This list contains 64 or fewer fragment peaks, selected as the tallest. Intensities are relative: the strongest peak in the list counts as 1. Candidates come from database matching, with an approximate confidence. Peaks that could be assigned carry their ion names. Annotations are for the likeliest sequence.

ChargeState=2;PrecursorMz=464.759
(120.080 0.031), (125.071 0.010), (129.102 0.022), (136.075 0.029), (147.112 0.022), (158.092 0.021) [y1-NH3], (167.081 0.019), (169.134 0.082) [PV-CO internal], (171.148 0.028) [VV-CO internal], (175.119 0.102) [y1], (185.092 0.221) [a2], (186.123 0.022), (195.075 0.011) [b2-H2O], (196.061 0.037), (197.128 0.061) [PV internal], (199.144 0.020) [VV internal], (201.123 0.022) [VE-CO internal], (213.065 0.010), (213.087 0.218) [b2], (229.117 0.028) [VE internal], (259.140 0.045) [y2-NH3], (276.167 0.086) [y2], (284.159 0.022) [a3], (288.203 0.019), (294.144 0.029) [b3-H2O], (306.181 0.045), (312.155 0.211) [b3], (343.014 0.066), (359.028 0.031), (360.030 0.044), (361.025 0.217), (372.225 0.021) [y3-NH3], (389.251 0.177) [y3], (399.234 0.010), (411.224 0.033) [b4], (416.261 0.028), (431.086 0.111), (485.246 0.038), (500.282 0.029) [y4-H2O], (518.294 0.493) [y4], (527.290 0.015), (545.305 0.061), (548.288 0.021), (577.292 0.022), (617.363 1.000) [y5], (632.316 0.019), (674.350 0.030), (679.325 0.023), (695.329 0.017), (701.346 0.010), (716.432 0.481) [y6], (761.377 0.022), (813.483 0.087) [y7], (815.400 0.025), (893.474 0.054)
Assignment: DPVVEITR - very likely
Elemental formula: C40H69N11O14
Explained intensity: 76%
Measured neutral mass: 927.503 Da
Residues whose order the peaks leave open: none

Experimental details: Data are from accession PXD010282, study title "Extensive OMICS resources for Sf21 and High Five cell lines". Species listed for the study: Spodoptera frugiperda and Trichoplusia ni. The sample was digested using trypsin. The peak lists were processed by MaxQuant, which moves fragments of known charge to their 1+ m/z.